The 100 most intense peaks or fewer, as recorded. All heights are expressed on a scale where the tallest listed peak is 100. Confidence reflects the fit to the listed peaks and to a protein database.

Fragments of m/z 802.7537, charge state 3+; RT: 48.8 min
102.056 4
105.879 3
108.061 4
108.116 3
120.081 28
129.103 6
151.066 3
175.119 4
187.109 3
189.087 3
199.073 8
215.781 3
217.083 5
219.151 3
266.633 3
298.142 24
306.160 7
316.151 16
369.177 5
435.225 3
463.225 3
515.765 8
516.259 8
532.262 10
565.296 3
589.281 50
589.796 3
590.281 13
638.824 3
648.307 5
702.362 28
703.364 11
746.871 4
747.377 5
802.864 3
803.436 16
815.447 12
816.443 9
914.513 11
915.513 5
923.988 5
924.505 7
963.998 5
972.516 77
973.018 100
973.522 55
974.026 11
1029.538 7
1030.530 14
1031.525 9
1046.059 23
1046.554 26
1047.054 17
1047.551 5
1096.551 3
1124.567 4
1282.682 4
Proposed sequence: ESVFPFNRFPGVDVLLGPEMR (confidence 99%)
Modified residues: none
Formula: C111H168N28O30S
Calculated mass: 2405.2202 Da
Precursor mass error: +7.9 ppm
Explained intensity: 85%
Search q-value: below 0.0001
From protein: Carbamoyl phosphate synthase large chain (carB, A0A4P6HKI8)
Stretches of unproven order: E1-S2, F6-F9, P10-V12, P18-E19
Peak identities: 175.12 -> y1, 306.16 -> y2, 532.26 -> y4, 266.63 -> y4(2+), 589.28 -> y5, 702.36 -> y6, 815.45 -> y7, 914.51 -> y8, 1029.54 -> y9, 1282.68 -> y12, 923.99 -> y16(2+), 972.52 -> y17(2+), 1046.06 -> y18(2+), 217.08 -> b2, 316.15 -> b3, 463.23 -> b4, 1124.57 -> b9, 746.87 -> b13(2+), 964.00 -> y17-17(2+), 199.07 -> b2-18, 298.14 -> b3-18, 102.06 -> a1, 189.09 -> a2, 435.23 -> a4, 187.11 -> internal SV, 369.18 -> internal PGVD, 120.08 -> imm F, 590.28 -> y5 isotope, 703.36 -> y6 isotope, 747.38 -> b13(2+) isotope, 816.44 -> y7 isotope, 915.51 -> y8 isotope, 973.02 -> y17(2+) isotope, 973.52 -> y17(2+) 2nd isotope, 974.03 -> y17(2+) 3rd isotope, 1046.55 -> y18(2+) isotope, 1047.05 -> y18(2+) 2nd isotope, 1047.55 -> y18(2+) 3rd isotope

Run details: Mid-exponential cells pelleted, sonicated, reduced (DTT), urea-denatured, acrylamide-alkylated, protein aggregation capture on magnetic beads, on-bead trypsin digestion, C8 cleanup; label-free nLC-MS/MS on Orbitrap Exploris 480. Sample conditions: material: cells; genotype: wild type; treatment: electron donor: methanol; dose: 20 mM; medium: sulfate basal medium with cobalt and vitamin B12; time: mid-exponential phase. The digesting enzyme was trypsin. Fragmentation by HCD; spectra measured on Orbitrap Exploris 480.